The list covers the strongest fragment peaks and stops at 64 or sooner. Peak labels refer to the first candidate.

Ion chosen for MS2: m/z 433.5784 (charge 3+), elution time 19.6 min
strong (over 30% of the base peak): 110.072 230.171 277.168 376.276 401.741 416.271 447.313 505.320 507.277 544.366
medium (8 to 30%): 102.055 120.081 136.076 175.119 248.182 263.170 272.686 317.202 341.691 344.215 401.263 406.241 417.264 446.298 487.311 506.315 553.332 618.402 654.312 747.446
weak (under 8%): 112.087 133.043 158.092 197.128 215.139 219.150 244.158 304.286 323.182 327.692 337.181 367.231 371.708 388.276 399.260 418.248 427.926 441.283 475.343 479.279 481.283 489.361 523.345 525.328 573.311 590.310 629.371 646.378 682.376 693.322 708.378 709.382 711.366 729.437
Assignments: 376.28 -> y1 | 447.31 -> y2 | 544.37 -> y3 | 272.69 -> y3^2+ | 344.22 -> b1 | 507.28 -> b2 | 654.31 -> b3 | 590.31 -> b3-CH4SO | 479.28 -> a2 | 136.08 -> immonium Y | 230.17 -> whole tag
ID: [+229.1629]-NYM[+15.9949]TPAK[+229.1629]
How sure: 0.98
Modifications: a TMT 6/10/11-plex tag on the N-terminus, oxidation on M3 and a TMT 6/10/11-plex tag on K7
Chemical formula: C52[13C]8H97N11[15N]2O16S
Calculated mass: 1297.7106 Da
Precursor error: +2.1 ppm
Cleavages seen: 6 of 6
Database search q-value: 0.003
Precursor neutral mass: 1297.713 Da
Order not shown by the fragments: none
Apparently also in the isolation window: [+229.1629]-SVHELEK[+229.1629] (3+), giving 416.27 -> b2 | 505.32 -> y2 | 553.33 -> b3 | 618.40 -> y3 | 682.38 -> b4 | 747.45 -> y4

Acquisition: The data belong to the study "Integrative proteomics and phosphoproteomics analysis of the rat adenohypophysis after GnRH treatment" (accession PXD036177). Taxonomy: Rattus norvegicus. Sample conditions: material: adenohypophysis; multiplexed conditions: negative control and GnRH (gonadorelin) treated. Enzymatic digestion was performed using trypsin. Note that the data were acquired on Q Exactive HF with HCD fragmentation.